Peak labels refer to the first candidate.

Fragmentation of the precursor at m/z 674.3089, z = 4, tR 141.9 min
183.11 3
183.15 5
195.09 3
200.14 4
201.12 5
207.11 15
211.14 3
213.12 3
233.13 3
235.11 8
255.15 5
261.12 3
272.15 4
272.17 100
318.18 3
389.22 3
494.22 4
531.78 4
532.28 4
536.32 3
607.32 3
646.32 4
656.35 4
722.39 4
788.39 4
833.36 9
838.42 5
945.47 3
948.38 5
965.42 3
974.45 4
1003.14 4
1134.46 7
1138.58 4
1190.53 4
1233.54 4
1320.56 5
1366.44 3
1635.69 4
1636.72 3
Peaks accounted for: 272.17 -> y2 +PR; 838.42 -> y7; 235.11 -> b2 +AY; 788.39 -> b7; 974.45 -> b8 +W; 1190.53 -> b10 +ES; 255.15 -> y2-NH3; 207.11 -> a2; 195.09 -> int. HG
Sequence: AYIM(ox)HGVWESVWDHENSHLDPR
ID confidence: 0.90
Precursor error: -0.6 ppm | Backbone bonds with an ion: 6 of 21 | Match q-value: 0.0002 | Precursor neutral mass: 2693.206 Da

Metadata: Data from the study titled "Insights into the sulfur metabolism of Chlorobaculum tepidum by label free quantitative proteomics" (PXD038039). Sample species: Chlorobaculum tepidum TLS. Sample conditions: material: whole cell lysate; time: 40 hours post incubation. The sample was digested using trypsin. Dissociation method: HCD.